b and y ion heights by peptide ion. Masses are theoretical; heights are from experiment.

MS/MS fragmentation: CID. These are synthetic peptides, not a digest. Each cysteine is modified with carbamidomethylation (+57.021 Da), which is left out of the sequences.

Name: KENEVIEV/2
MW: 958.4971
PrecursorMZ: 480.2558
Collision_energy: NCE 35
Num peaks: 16
247.129 24 y(2)
251.119 1 b(4)++
258.145 1 b(2)
300.653 1 b(5)++
357.195 10 b(6)++
360.213 16 y(3)
372.188 2 b(3)
421.716 38 b(7)++
459.281 7 y(4)
501.230 8 b(4)
588.324 2 y(5)
600.299 34 b(5)
702.367 1 y(6)
713.383 100 b(6)
831.409 1 y(7)
842.425 84 b(7)

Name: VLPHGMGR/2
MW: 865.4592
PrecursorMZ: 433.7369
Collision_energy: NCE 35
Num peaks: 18
175.119 1 y(1)
213.160 5 b(2)
224.139 1 b(4)++
232.140 1 y(2)
279.134 2 y(5)++
310.213 1 b(3)
327.661 100 y(6)++
346.681 1 b(7)++
363.181 1 y(3)
384.203 3 y(7)++
420.202 5 y(4)
447.271 1 b(4)
504.293 1 b(5)
557.261 2 y(5)
635.333 1 b(6)
654.314 27 y(6)
692.355 1 b(7)
767.398 1 y(7)

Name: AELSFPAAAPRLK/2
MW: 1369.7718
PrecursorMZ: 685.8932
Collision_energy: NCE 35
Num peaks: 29
201.087 3 b(2)
260.197 1 y(2)
314.171 4 b(3)
328.216 1 y(6)++
363.735 1 y(7)++
401.203 3 b(4)
412.261 7 y(8)++
416.298 4 y(3)
485.795 7 y(9)++
513.351 20 y(4)
529.311 6 y(10)++
548.271 4 b(5)
556.298 1 b(11)++
584.388 13 y(5)
585.853 20 y(11)++
612.840 1 b(12)++
645.324 1 b(6)
650.375 3 y(12)++
655.425 8 y(6)
716.361 1 b(7)
726.462 6 y(7)
787.398 2 b(8)
823.515 100 y(8)
858.436 2 b(9)
970.583 10 y(9)
1057.615 7 y(10)
1111.589 1 b(11)
1170.699 1 y(11)
1224.674 1 b(12)

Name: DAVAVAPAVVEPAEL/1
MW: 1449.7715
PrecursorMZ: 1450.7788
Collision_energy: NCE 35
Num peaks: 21
429.234 6 y(4)
456.245 3 b(5)
527.282 11 b(6)
558.277 5 y(5)
624.335 7 b(7)
657.345 6 y(6)
695.372 12 b(8)
756.414 10 y(7)
794.441 62 b(9)
827.451 1 y(8)
893.509 46 b(10)
924.504 100 y(9)
995.541 45 y(10)
1022.552 69 b(11)
1094.609 5 y(11)
1119.604 1 b(12)
1165.646 7 y(12)
1190.642 4 b(13)
1264.715 1 y(13)
1319.684 10 b(14)
1335.752 1 y(14)

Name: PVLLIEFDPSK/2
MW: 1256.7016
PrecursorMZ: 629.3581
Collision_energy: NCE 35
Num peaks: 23
197.128 22 b(2)
234.145 3 y(2)
310.213 44 b(3)
331.198 45 y(3)
361.671 1 y(6)++
418.213 1 y(7)++
423.297 52 b(4)
446.225 23 y(4)
474.755 1 y(8)++
531.297 3 y(9)++
536.381 36 b(5)
580.832 1 y(10)++
593.293 31 y(5)
665.423 22 b(6)
722.336 75 y(6)
812.492 21 b(7)
835.420 100 y(7)
927.519 65 b(8)
948.504 54 y(8)
1024.571 1 b(9)
1061.588 96 y(9)
1111.603 5 b(10)
1160.656 6 y(10)

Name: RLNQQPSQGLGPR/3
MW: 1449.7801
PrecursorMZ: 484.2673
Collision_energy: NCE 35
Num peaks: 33
175.119 3 y(1)
221.642 1 y(4)++
250.153 2 y(5)++
256.651 28 b(4)++
270.192 14 b(2)
272.172 11 y(2)
314.182 11 y(6)++
320.680 70 b(5)++
329.193 81 y(3)
369.206 10 b(6)++
384.235 15 b(3)
406.225 100 y(8)++
412.722 50 b(7)++
442.277 24 y(4)
470.254 17 y(9)++
476.752 55 b(8)++
499.299 95 y(5)
505.262 33 b(9)++
512.294 28 b(4)
534.283 6 y(10)++
561.804 64 b(10)++
590.315 17 b(11)++
591.305 8 y(11)++
627.357 55 y(6)
640.353 86 b(5)
714.389 9 y(7)
737.405 1 b(6)
811.442 84 y(8)
824.437 7 b(7)
939.501 1 y(9)
952.496 1 b(8)
1009.517 1 b(9)
1179.623 1 b(11)

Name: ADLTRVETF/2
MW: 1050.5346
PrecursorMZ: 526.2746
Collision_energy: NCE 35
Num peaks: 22
166.086 23 y(1)
187.071 5 b(2)
267.134 72 y(2)
279.156 1 b(5)++
300.155 6 b(3)
326.177 1 y(5)++
376.701 1 y(6)++
393.211 2 b(7)++
396.177 8 y(3)
401.203 7 b(4)
433.243 35 y(7)++
443.735 41 b(8)++
490.756 4 y(8)++
495.245 13 y(4)
557.304 14 b(5)
651.346 11 y(5)
656.373 20 b(6)
752.394 24 y(6)
785.415 100 b(7)
865.478 13 y(7)
886.463 48 b(8)
980.505 1 y(8)

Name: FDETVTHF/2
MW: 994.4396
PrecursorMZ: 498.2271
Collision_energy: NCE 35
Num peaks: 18
166.086 6 y(1)
252.134 1 y(4)++
263.103 63 b(2)
302.658 2 y(5)++
303.145 15 y(2)
367.179 1 y(6)++
392.145 22 b(3)
404.193 42 y(3)
415.688 9 b(7)++
424.693 3 y(7)++
493.193 1 b(4)
503.261 9 y(4)
592.261 10 b(5)
604.309 50 y(5)
693.309 2 b(6)
733.352 100 y(6)
830.368 14 b(7)
848.378 18 y(7)

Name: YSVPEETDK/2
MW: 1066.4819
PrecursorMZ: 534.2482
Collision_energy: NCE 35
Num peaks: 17
251.103 7 b(2)
262.140 1 y(2)
311.140 1 y(5)++
350.171 3 b(3)
359.666 3 y(6)++
363.187 1 y(3)
409.201 12 y(7)++
447.224 1 b(4)
492.230 1 y(4)
576.266 1 b(5)
621.273 1 y(5)
705.309 1 b(6)
718.325 100 y(6)
806.357 1 b(7)
817.394 19 y(7)
904.426 3 y(8)
921.384 1 b(8)

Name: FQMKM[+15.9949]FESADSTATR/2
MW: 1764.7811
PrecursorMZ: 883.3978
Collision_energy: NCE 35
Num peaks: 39
276.134 16 b(2)
276.167 16 y(2)
347.204 5 y(3)
361.177 1 y(7)++
404.693 1 y(8)++
407.175 13 b(3)
448.251 5 y(4)
469.215 5 y(9)++
523.228 2 b(8)++
535.270 80 b(4)
535.283 80 y(5)
542.749 10 y(10)++
616.260 5 b(10)++
616.267 5 y(11)++
650.310 20 y(6)
680.314 37 y(12)++
682.305 17 b(5)
710.300 10 b(12)++
721.348 40 y(7)
745.818 59 b(13)++
745.834 59 y(13)++
796.342 4 b(14)++
808.380 92 y(8)
809.864 40 y(14)++
829.374 47 b(6)
937.422 33 y(9)
958.416 21 b(7)
1045.448 5 b(8)
1084.491 63 y(10)
1116.485 7 b(9)
1231.512 100 b(10)
1231.526 100 y(11)
1318.544 6 b(11)
1359.621 28 y(12)
1419.592 3 b(12)
1490.629 15 b(13)
1490.661 15 y(13)
1591.677 6 b(14)
1618.720 7 y(14)

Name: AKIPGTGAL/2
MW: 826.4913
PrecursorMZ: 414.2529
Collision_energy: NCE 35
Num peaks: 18
132.102 3 y(1)
200.139 33 b(2)
203.139 1 y(2)
234.152 1 b(5)++
260.160 2 y(3)
313.187 43 b(7)++
313.223 43 b(3)
348.706 9 b(8)++
361.208 2 y(4)
410.276 1 b(4)
418.230 1 y(5)
467.298 2 b(5)
515.282 100 y(6)
568.345 4 b(6)
625.367 2 b(7)
628.366 26 y(7)
696.404 13 b(8)
756.461 1 y(8)

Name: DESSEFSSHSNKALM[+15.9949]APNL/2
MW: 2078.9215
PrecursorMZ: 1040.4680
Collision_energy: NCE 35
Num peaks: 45
332.109 5 b(3)
343.198 62 y(3)
414.235 36 y(4)
419.141 2 b(4)
494.268 2 y(9)++
547.207 1 b(10)++
548.183 4 b(5)
561.270 13 y(5)
604.229 1 b(11)++
606.314 2 y(11)++
668.276 7 b(12)++
674.354 12 y(6)
695.252 8 b(6)
703.795 5 b(13)++
745.391 11 y(7)
760.337 4 b(14)++
766.880 19 y(14)++
782.284 7 b(7)
831.401 7 y(15)++
833.854 17 b(15)++
869.316 73 b(8)
869.373 73 b(16)++
873.486 17 y(8)
874.917 20 y(16)++
917.899 18 b(17)++
918.433 45 y(17)++
974.921 88 b(18)++
982.955 59 y(18)++
987.529 22 y(9)
1006.375 30 b(9)
1074.561 39 y(10)
1093.407 19 b(10)
1207.450 23 b(11)
1211.620 26 y(11)
1298.652 23 y(12)
1335.545 39 b(12)
1385.684 29 y(13)
1406.582 17 b(13)
1519.666 67 b(14)
1532.753 14 y(14)
1661.795 1 y(15)
1666.701 51 b(15)
1737.738 100 b(16)
1748.827 1 y(16)
1835.859 1 y(17)

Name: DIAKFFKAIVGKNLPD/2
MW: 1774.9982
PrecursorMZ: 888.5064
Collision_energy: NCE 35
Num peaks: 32
300.155 1 b(3)
344.182 2 y(3)
428.250 1 b(4)
458.225 1 y(4)
461.263 1 b(8)++
567.340 2 b(10)++
575.319 6 b(5)
586.320 1 y(5)
643.341 11 y(6)
659.898 9 b(12)++
674.885 1 y(12)++
716.919 7 b(13)++
722.387 5 b(6)
738.932 5 y(13)++
742.409 7 y(7)
773.461 100 b(14)++
821.988 27 b(15)++
830.993 26 y(15)++
850.482 12 b(7)
855.493 10 y(8)
921.519 3 b(8)
926.531 3 y(9)
1034.603 11 b(9)
1054.625 5 y(10)
1133.672 17 b(10)
1190.693 5 b(11)
1201.694 4 y(11)
1318.788 6 b(12)
1348.762 2 y(12)
1432.831 2 b(13)
1545.915 8 b(14)
1547.894 1 y(14)

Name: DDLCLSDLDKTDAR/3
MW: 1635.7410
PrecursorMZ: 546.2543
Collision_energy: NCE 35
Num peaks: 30
175.119 3 y(1)
181.095 1 y(3)++
231.061 8 b(2)
246.156 4 y(2)
295.666 2 y(5)++
344.145 12 b(3)
353.180 2 y(6)++
361.183 7 y(3)
409.722 3 y(7)++
462.231 4 y(4)
467.235 6 y(8)++
504.176 10 b(4)
510.751 46 y(9)++
567.293 68 y(10)++
588.266 2 b(10)++
590.326 4 y(5)
617.260 6 b(5)
638.790 6 b(11)++
647.309 100 y(11)++
696.303 4 b(12)++
703.851 56 y(12)++
704.292 56 b(6)
731.822 3 b(13)++
761.364 3 y(13)++
818.437 1 y(7)
819.319 1 b(7)
932.403 1 b(8)
933.464 1 y(8)
1047.430 1 b(9)
1175.525 1 b(10)